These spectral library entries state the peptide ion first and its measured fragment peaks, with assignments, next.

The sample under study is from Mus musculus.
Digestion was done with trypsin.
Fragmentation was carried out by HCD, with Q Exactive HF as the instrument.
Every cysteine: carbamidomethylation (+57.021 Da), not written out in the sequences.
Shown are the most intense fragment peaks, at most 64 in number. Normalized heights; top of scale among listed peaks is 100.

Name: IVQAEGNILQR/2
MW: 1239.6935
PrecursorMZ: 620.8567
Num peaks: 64
110.07 12
112.09 6 Imm-R-NH3
115.09 4
116.07 3
116.32 4
119.05 4
120.08 12
129.10 18
130.09 5
131.08 3
132.34 4
136.08 36
147.11 8
155.08 6
157.11 3 y1-H2O
158.09 14 y1-NH3
159.08 7
172.11 5
175.12 37 y1
178.09 6
182.09 4
183.08 4
183.11 4
185.16 31 a2
186.12 4
187.07 3
187.11 3
197.13 5
199.18 3
200.10 3
204.13 5
210.19 4
210.20 4
213.09 3
213.16 9 b2
217.13 6
223.11 4
225.10 5
228.13 5
251.10 4
262.15 100
283.10 3
299.17 4 internal VQA
303.18 8 y2
303.31 5
322.19 4
329.15 4 internal QAE
341.22 8 b3
360.16 15
416.26 13 y3
529.35 5 y4
604.27 11
639.64 3
643.39 3 y5
700.41 25 y6
829.45 21 y7
900.49 34 y8
966.88 3
990.47 3
1011.53 8 y9-NH3
1020.73 3
1028.55 24 y9
1077.49 4
1235.33 3
Confidence: very strong

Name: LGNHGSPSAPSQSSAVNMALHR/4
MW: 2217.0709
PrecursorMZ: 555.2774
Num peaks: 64
110.07 95 Imm-H
120.08 64
129.07 21
129.10 94
130.09 38
136.08 23
141.10 12 internal AP-CO
143.12 38 a2
147.11 44
157.10 17
167.08 25
169.10 15 internal AP
170.09 13
171.11 13 b2
175.12 55 y1
181.06 14
183.11 18
187.14 100
197.13 16
198.09 14 internal SQ-H2O
199.07 13
201.12 18
207.11 18
215.14 40
216.10 23 internal SQ
226.12 12
228.10 13
228.13 14
234.14 17
240.13 12
252.11 13 internal NH
295.14 16 internal PSQ-H2O
295.15 12 y2-NH3
312.18 32 y2
313.15 12 internal PSQ
392.21 16
425.26 47 y3
435.25 31
494.24 15 b11-H2O 2+
496.30 56 y4
499.29 33
505.30 12
548.26 17 b6-H2O
566.27 43 b6
627.34 36 y5
639.31 16
676.36 12
691.34 21
724.35 15 y6-NH3
732.34 33 b8-H2O
732.43 26
741.38 78 y6
748.41 33
750.36 13 b8
803.38 22 b9-H2O
821.39 28 b9
840.45 24 y7
853.44 13
869.48 22
894.47 14 y8-NH3
895.47 55
911.48 16 y8
998.52 32 y9
1085.55 23 y10
Confidence: very strong

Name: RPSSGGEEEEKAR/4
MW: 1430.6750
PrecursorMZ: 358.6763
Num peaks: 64
110.07 44
111.06 4
112.09 6 Imm-R-NH3
115.09 6
116.33 3
120.08 4
129.07 3
129.10 84
130.05 5
130.09 8
136.08 3
139.05 4
141.07 4
147.11 7
151.94 3
155.08 5
157.11 4 y1-H2O
158.09 5 y1-NH3
159.08 4
175.12 45 y1
176.21 4
185.09 3
195.11 14
203.09 5
212.14 4
226.12 5
230.15 4
240.13 5
241.08 5
246.16 9 y2
254.15 4
254.16 16 b2
272.17 4
273.13 7
301.13 8
303.21 7
303.31 4
304.16 4
315.20 9
316.21 10
323.18 7 b3-H2O
324.99 13
337.65 3
341.02 100
341.19 4 b3
343.00 11
344.98 10
374.25 7 y3
391.19 4
400.23 6
410.22 4 b4-H2O
417.26 10
484.30 5
486.45 3
503.30 6 y4
520.24 4
580.32 24
584.29 3
599.36 3
617.29 15
632.34 7 y5
761.38 7 y6
1088.78 4
1097.59 3
Confidence: very strong

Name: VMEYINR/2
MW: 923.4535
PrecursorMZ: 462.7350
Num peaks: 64
110.07 11
110.10 14
112.09 3 Imm-R-NH3
120.08 12
129.10 21
130.09 13
136.08 9 Imm-Y
141.10 3
147.11 20
155.12 100
157.07 4
157.13 3
158.09 6 y1-NH3
158.10 4
159.11 4
169.10 6
175.12 26 y1
183.11 3
187.11 5
188.07 5
199.07 2
203.12 57 a2
212.10 2
228.13 2 internal IN
231.12 9 b2
232.11 4
233.10 6 internal ME-CO
238.08 2
240.13 6
247.11 4
249.16 6
251.15 2
255.11 7
258.15 15
261.09 12 internal ME
265.12 10 internal EY-CO
267.11 2
272.14 19 y2-NH3
275.10 3 internal EY-H2O
276.16 9
277.16 10
289.16 10 y2
293.11 9 internal EY
298.14 3
299.14 5
345.18 2
346.18 4
360.03 2
363.19 12
364.19 26
368.19 5
374.18 2
385.22 5 y3-NH3
385.26 2
402.25 13 y3
424.15 5 internal MEY
445.25 9
548.28 3 y4-NH3
565.31 46 y4
594.34 2
676.34 12 y5-H2O
694.35 65 y5
741.41 2
825.39 28 y6
Confidence: very strong